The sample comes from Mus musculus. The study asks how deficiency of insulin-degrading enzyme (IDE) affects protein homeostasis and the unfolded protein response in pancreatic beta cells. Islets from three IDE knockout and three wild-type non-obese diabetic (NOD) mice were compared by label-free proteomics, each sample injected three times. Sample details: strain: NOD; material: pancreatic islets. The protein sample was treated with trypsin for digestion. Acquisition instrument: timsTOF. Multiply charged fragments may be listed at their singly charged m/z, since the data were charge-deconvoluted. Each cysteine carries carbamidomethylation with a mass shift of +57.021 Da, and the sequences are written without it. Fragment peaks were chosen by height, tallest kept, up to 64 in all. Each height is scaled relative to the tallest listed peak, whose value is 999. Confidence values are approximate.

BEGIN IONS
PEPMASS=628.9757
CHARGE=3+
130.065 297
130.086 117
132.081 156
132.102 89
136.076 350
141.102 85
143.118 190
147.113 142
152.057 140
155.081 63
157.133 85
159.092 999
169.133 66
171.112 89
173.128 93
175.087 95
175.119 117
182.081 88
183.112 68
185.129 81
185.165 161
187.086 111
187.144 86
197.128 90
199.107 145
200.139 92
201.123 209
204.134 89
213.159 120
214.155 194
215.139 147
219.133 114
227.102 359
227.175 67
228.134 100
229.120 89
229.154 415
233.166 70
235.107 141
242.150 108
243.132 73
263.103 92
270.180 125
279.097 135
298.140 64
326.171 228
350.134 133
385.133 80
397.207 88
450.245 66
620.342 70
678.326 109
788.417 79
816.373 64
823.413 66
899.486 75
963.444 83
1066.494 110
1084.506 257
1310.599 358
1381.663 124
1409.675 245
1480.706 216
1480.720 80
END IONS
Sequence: EKNHIEDFAPEVAWVT
Confidence in the match: 70%
Neutral mass: 1883.905 Da
Peak identities:
* 219.133 = y2
* 1084.506 = b9
* 1310.599 = b11
* 1409.675 = b12
* 1480.706 = b13
* 201.123 = y2-18
* 1066.494 = b9-18
* 298.140 = APE internal
* 326.171 = PEV internal
* 397.207 = APEV internal
* 159.092 = immonium W